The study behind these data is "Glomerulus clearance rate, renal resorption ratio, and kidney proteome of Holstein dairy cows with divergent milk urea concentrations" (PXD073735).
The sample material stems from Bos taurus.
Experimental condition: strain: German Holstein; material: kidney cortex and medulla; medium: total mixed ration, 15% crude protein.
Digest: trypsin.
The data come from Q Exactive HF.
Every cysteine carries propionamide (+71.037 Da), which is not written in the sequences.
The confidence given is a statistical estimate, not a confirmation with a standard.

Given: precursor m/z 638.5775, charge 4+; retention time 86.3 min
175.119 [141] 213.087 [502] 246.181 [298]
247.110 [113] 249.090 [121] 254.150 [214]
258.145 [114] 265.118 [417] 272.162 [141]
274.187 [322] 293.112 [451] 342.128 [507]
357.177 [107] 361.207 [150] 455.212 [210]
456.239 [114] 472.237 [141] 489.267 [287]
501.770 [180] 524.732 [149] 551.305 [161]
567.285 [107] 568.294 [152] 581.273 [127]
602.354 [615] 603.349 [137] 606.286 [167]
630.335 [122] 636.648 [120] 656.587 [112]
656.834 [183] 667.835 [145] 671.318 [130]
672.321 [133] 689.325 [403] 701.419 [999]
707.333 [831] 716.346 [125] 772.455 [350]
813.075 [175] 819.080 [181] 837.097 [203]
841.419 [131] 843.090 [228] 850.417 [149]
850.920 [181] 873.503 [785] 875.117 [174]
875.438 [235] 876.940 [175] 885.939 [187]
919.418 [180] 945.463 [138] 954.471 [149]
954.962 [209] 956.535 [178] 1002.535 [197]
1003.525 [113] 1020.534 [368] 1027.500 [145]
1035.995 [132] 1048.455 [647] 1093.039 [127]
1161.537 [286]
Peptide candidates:
  GGFKDTTPDELLSAVM[Oxidation]TAVLQDVK | 99%
Modifications: oxidation on M16
Precursor mass error: -3.1 ppm
Share of listed intensity explained: 64%
Matched peaks: 246.181 is y2, 361.207 is y3, 489.267 is y4, 602.354 is y5, 701.419 is y6, 772.455 is y7, 873.503 is y8, 1020.534 is y9, 606.286 is b6, 707.333 is b7, 919.418 is b9, 1048.455 is b10, 524.732 is b10²⁺, 1161.537 is b11, 581.273 is b11²⁺, 472.237 is y4-NH3, 956.535 is y9-CH4SO, 1002.535 is y9-H2O, 501.770 is y9-H2O²⁺, 551.305 is y10-H2O²⁺, 630.335 is y12-H2O²⁺, 689.325 is b7-H2O, 672.321 is b13-H2O²⁺, 213.087 is int. PD, 247.110 is int. VM[Oxidation], 249.090 is int. M[Oxidation]T, 254.150 is int. LSA-H2O, 258.145 is int. SAV, 272.162 is int. LSA, 342.128 is int. PDE, 357.177 is int. LQD, 455.212 is int. PDEL, 568.294 is int. PDELL